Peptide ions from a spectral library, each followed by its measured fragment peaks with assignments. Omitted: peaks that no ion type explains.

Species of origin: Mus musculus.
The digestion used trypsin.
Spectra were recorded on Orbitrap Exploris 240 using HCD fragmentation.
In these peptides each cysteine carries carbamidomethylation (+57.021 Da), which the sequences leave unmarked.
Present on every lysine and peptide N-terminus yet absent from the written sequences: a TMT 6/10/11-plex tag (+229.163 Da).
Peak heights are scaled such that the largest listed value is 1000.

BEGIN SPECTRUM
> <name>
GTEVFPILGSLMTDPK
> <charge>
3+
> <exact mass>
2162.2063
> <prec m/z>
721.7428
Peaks
120.081  178 <immonium F> | 171.113  15 <int. LG> | 173.128  16 <int. SL-CO> | 183.149  102 <int. PI-CO> | 201.123  13 <int. SL> |
211.144  65 <int. PI> | 217.082  10 <int. TD> | 230.170  92 <intact tag> | 233.095  15 <int. MT> | 237.168  34 <y2++> |
240.134  66 <int. LGS-H2O> | 245.131  10 <int. FP> | 258.145  26 <int. LGS> | 324.228  27 <int. PIL> | 376.275  127 <y1> |
381.249  21 <int. PILG> | 473.328  1000 <y2> | 489.287  20 <a3> | 517.281  125 <b3> | 570.345  11 <y3-H2O> |
588.355  97 <y3> | 598.340  22 <b4-H2O> | 616.350  330 <b4> | 689.402  90 <y4> | 735.423  65 <a5> |
745.408  36 <b5-H2O> | 763.418  677 <b5> | 802.432  12 <y5-H2O> | 820.443  82 <y5> | 860.470  49 <b6> |
933.528  10 <y6> | 945.560  47 <a7> | 973.555  226 <b7> | 1077.583  22 <y8> | 1086.639  27 <b8> |
1143.660  12 <b9> | 1212.681  61 <b10-H2O> | 1230.694  20 <b10>
END SPECTRUM
Match probability: 99%

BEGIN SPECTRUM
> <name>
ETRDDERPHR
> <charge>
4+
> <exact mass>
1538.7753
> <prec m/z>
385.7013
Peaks
110.071  313 <immonium H> | 112.087  165 <immonium R-NH3> | 158.092  82 <y1-NH3> | 175.119  1000 <y1> | 205.119  121 <y3++> |
230.170  229 <intact tag> | 283.169  147 <y4++> | 312.177  122 <y2> | 338.685  110 <y5-H2O++> | 347.691  741 <y5++> |
359.213  130 <b1> | 366.198  79 <b4++> | 381.445  146 <prec-NH3++++> | 381.695  118 <prec-NH3++++ isotope> | 405.204  69 <y6++> |
409.230  372 <y3> | 423.712  600 <b5++> | 520.263  77 <int. ERPH>
END SPECTRUM
Match probability: 99%